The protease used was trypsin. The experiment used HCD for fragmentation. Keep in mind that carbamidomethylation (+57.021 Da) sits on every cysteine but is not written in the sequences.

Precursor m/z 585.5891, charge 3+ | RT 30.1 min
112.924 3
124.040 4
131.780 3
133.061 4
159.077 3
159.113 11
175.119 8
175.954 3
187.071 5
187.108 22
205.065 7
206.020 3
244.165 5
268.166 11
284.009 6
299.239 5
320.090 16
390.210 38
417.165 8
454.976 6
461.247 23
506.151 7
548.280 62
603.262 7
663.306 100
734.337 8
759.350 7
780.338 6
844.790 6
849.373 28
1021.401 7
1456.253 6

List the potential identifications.
VSVSDDVGM[Oxidation]DADSASQR [secure, 99%]

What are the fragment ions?
SA internal at 159.077 | a2 at 159.113 | y1 at 175.119 | DA internal at 187.071 | b2 at 187.108 | GM[Oxidation] internal at 205.065 | b3-H2O at 268.166 | GM[Oxidation]D internal at 320.090 | y3 at 390.210 | VSDD internal at 417.165 | y4 at 461.247 | y5 at 548.280 | b6 at 603.262 | y6 at 663.306 | y7 at 734.337 | b8 at 759.350 | y8 at 849.373

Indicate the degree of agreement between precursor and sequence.
Calculation gives m/z 585.5881, hence an error of +1.7 ppm.